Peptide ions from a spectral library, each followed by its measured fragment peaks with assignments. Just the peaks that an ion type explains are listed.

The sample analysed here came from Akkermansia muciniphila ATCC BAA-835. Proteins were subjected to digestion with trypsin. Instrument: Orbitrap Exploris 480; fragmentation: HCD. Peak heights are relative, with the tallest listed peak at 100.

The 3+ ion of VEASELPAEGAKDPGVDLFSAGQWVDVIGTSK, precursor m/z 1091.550
120.081 16 Imm-F
129.102 29 y1-18
201.124 27 a2
217.082 9 internal-SE
229.119 51 b2
234.145 13 y2
270.110 15 internal-DPG
288.117 16 internal-EAS
298.142 14 internal-PAE
300.156 31 b3
330.166 15 internal-SEL
335.192 11 y3
369.177 26 b4-18
374.205 9 y4-18
387.187 14 b4
392.214 73 y4
401.201 14 internal-ASEL
417.165 21 internal-EASE
426.201 13 internal-PAEGA
482.262 11 internal-PGVDL
488.235 8 a5
498.220 24 b5-18
505.299 46 y5
516.230 38 b5
554.293 19 internal-PAEGAK
601.320 26 a6
604.369 27 y6
611.306 29 b6-18
629.315 57 b6
719.394 60 y7
726.364 12 b7
818.463 51 y8
833.399 19 b17^2
889.939 9 b18^2
890.449 12 b18^2 iso1
926.449 10 b9
988.509 11 y19^2
998.488 11 b20-17^2
1004.544 68 y9
1115.582 10 y10-17
1132.608 17 y10
1172.604 7 y11-17
1189.623 93 y11
1260.653 43 y12
1297.637 45 b13
1313.675 13 y26-18^2
1314.161 23 y26-17^2
1322.679 100 y26^2
1347.691 60 y13
1379.217 9 y27^2
1379.717 20 y27^2 iso1
1384.694 13 b27^2
1607.833 7 y15
Chance of being right: 0.99

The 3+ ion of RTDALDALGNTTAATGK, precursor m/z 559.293
129.102 18 y1-18
130.086 4 y1-17
147.112 6 y1
159.077 4 internal-TG
171.114 4 internal-LG
172.072 3 internal-GN
187.072 7 internal-DA
204.134 6 y2
229.118 11 internal-LD
285.157 10 internal-LGN
288.119 3 internal-TDA
305.182 14 y3
336.669 7 b6^2
372.187 6 b7^2
373.184 7 b3
376.219 11 y4
401.706 4 y9-18^2
444.220 18 b4
447.255 15 y5
529.306 4 a5
548.304 19 y6
557.304 12 b5
631.346 4 y7-18
649.353 14 y7
672.331 86 b6
701.352 3 y15-17^2
725.361 3 b7-18
743.369 100 b7
763.396 13 y8
802.409 12 y9-18
803.393 20 y9-17
820.417 43 y9
828.456 6 a8
856.456 14 b8
913.477 10 b9
915.482 6 y10-18
933.492 31 y10
1027.526 5 b10
Chance of being right: 0.99